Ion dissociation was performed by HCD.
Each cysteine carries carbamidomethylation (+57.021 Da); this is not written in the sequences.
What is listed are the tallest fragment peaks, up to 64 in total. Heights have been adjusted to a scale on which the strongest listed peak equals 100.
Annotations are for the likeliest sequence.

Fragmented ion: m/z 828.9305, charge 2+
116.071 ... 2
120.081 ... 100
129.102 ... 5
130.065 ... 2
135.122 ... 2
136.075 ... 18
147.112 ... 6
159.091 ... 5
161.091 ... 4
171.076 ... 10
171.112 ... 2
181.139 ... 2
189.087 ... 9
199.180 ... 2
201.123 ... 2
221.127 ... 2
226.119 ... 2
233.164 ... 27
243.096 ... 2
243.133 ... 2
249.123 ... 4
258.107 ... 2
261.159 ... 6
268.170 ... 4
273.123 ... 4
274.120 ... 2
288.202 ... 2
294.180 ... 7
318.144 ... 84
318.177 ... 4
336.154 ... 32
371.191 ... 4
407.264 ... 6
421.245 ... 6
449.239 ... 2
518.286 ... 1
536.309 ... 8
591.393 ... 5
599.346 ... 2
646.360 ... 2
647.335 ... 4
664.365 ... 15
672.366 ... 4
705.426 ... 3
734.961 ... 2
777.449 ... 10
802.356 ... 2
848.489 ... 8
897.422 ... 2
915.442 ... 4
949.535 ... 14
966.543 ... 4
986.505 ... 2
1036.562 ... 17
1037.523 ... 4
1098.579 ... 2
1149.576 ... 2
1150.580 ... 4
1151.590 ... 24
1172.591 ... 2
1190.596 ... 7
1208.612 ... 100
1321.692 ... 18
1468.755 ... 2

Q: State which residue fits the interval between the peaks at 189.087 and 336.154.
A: Gap 147.067: phenylalanine (F), residue mass 147.068.

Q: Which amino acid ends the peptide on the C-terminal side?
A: Lysine, i.e. K.

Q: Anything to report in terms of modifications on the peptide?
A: Yes, this peptide has deamidation on N6.

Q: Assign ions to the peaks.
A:
  1208.612 y11
  120.081 Imm-F
  318.144 b3-H2O
  336.154 b3
  233.164 int FI-CO
  1151.590 y10
  1321.692 y12
  1036.562 y9
  664.365 y5
  949.535 y8
  171.076 b2-H2O
  777.449 y6
  189.087 b2
  536.309 y4
  848.489 y7
  1190.596 y11-H2O
  294.180 y2
  407.264 y3
  421.245 a4
  261.159 int FI
  147.112 y1
  129.102 y1-H2O
  647.335 y5-NH3
  249.123 int TF
  161.091 a2
  371.191 int IQE
  449.239 b4
  221.127 int TF-CO
  1468.755 y13
  258.107 int QE
  171.112 int IG
  646.360 y5-H2O
  243.133 int EL

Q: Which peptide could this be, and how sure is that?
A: STFIGN[Deamidated]STAIQELFK (very high, 99%)

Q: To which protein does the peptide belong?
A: Tubulin beta-3 chain (TUBB3, Q13509), residues 365 to 379; number of other genes with the same peptide: 1.

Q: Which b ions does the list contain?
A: b2, b3 and b4.

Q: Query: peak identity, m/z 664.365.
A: m/z 664.365 is labelled y5, which refers to the last 5 residues (QELFK), charge 1+.

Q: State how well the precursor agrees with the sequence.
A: Expected m/z 828.9276; deviation +3.5 ppm.